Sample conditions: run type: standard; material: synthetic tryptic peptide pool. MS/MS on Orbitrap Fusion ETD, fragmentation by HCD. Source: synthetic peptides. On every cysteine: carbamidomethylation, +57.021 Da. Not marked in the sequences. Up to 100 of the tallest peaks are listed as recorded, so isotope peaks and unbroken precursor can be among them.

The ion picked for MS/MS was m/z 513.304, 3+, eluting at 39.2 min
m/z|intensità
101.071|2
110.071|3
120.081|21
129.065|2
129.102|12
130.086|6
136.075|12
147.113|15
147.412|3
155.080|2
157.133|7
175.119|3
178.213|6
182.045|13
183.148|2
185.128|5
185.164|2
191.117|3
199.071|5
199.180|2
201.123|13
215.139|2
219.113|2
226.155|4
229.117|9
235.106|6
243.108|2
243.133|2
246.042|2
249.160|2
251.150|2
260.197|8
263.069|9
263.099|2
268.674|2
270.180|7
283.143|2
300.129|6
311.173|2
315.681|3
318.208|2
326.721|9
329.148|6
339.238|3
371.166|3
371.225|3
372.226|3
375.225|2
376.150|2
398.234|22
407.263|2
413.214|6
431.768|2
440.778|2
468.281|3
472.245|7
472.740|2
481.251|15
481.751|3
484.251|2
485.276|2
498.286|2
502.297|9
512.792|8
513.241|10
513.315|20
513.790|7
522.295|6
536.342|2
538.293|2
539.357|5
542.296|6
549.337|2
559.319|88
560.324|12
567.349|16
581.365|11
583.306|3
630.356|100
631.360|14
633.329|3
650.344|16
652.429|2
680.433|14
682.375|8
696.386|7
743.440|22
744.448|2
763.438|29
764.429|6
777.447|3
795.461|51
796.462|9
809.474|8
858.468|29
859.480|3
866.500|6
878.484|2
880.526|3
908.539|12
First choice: PKLEVLDLAGNQLK [0.99]
Molecular formula: C69H120N18O21
Matched intensity: 62%
Bonds covered: 11 of 13
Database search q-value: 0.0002
Peptide ends: one end was not made by the enzyme
Fragment annotation: 101.07 imm. Q, 129.07 internal AG, 129.10 y1-H2O, 130.09 y1-NH3, 147.11 y1, 157.13 internal LA-CO, 185.13 internal LA, 201.12 internal EV-CO, 215.14 internal LE-CO, 226.16 b2, 229.12 internal EV, 243.11 internal NQ, 243.13 internal LE, 260.20 y2, 300.13 internal GNQ, 315.68 y6++, 339.24 b3, 371.17 internal AGNQ, 371.23 y3-NH3, 372.23 y7++, 398.23 b7++, 413.21 internal GNQL, 468.28 b4, 485.28 y4-NH3, 502.30 y4, 539.36 a5, 542.30 y5-NH3, 549.34 b5-H2O, 559.32 y5, 560.32 y5 13C, 567.35 b5, 630.36 y6, 631.36 y6 13C, 652.43 a6, 680.43 b6, 743.44 y7, 744.45 y7 13C, 777.45 b7-H2O, 795.46 b7, 796.46 b7 13C, 858.47 y8, 859.48 y8 13C, 908.54 b8